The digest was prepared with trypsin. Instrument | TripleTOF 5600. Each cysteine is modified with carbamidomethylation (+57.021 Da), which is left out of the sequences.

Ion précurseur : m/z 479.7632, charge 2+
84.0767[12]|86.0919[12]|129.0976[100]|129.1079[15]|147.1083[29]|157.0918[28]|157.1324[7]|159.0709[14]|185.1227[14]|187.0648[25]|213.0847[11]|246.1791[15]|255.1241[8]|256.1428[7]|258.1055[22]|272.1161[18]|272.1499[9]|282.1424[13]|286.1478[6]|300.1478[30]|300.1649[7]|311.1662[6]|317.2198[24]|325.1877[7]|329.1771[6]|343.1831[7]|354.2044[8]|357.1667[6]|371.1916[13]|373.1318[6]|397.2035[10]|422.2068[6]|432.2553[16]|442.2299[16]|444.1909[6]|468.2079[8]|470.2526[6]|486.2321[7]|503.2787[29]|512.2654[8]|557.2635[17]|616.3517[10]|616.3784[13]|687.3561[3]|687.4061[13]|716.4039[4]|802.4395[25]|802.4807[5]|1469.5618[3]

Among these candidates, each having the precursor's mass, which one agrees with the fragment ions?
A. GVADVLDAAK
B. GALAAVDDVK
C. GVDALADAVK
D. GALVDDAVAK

GVDALADAVK, option C. Matched b and y ions by option: 3 for A, 1 for B, 6 for C and 2 for D.

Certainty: 0.99
Annotation: {"246.1791": "y2", "317.2198": "y3", "503.2787": "y5", "616.3784": "y6", "687.4061": "y7", "802.4395": "y8"}